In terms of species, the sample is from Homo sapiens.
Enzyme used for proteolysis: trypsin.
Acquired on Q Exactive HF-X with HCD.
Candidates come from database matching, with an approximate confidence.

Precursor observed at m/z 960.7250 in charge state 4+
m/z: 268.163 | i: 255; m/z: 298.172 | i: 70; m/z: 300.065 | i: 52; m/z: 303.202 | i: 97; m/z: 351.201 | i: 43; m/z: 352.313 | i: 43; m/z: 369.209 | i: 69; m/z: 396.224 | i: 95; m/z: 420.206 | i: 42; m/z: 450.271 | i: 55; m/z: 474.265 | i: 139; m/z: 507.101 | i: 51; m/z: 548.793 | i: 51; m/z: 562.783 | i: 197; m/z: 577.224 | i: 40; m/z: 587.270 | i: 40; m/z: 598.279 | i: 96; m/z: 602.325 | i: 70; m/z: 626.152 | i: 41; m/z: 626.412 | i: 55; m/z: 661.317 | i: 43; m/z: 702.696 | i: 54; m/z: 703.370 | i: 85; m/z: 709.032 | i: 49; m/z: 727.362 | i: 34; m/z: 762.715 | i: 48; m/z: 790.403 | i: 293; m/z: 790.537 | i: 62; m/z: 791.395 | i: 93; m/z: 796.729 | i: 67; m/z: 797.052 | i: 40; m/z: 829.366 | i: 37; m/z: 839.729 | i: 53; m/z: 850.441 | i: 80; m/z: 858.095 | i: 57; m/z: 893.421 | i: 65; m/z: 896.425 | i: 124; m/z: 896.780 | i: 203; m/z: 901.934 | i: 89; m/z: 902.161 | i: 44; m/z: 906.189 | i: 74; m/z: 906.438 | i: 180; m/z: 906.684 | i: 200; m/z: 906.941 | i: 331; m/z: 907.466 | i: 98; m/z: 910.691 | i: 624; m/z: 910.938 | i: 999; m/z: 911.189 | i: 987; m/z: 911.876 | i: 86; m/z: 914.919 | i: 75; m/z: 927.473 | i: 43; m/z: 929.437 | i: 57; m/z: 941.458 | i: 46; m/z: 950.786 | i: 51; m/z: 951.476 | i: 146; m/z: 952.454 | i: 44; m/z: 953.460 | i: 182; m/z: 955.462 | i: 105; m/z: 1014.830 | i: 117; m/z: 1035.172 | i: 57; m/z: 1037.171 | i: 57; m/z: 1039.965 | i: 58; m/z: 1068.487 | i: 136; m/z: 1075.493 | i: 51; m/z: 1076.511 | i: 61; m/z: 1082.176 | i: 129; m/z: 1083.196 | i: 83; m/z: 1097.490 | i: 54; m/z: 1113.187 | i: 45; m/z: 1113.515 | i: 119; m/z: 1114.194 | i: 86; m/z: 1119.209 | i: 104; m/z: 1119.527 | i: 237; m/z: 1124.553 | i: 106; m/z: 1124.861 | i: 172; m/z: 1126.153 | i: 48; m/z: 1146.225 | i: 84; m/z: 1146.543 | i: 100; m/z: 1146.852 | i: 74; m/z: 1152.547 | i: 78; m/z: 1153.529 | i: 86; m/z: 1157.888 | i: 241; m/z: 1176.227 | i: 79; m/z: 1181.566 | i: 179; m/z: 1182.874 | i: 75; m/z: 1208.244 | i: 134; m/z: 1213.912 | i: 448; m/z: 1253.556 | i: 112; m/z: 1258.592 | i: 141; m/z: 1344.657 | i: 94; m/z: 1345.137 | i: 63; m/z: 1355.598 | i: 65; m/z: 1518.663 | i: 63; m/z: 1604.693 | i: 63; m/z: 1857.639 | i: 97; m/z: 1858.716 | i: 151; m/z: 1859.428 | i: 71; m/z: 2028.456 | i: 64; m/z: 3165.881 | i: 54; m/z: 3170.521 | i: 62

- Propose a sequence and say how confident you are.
  SLPAVQSDERLQPLLNHLSHSYTGQDYSTQGNVGK [99%]

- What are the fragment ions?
  268.16 (int. PAV) | 298.17 (b3) | 303.20 (y3) | 351.20 (b4-H2O) | 369.21 (b4) | 450.27 (b5-H2O) | 474.27 (y5) | 598.28 (int. PAVQSD) | 602.33 (y6) | 703.37 (y7) | 790.40 (y8) | 910.69 (y33++++) | 910.94 (y33++++ M+1) | 911.19 (y33++++ M+2) | 914.92 (y17++) | 953.46 (y9) | 1014.83 (y27+++) | 1039.97 (y19++) | 1068.49 (y10) | 1082.18 (y29+++) | 1124.86 (y30+++) | 1153.53 (y21++) | 1157.89 (y31+++) | 1181.57 (y32+++) | 1213.91 (y33+++) | 1253.56 (y12) | 1258.59 (y23++) | 1604.69 (y15)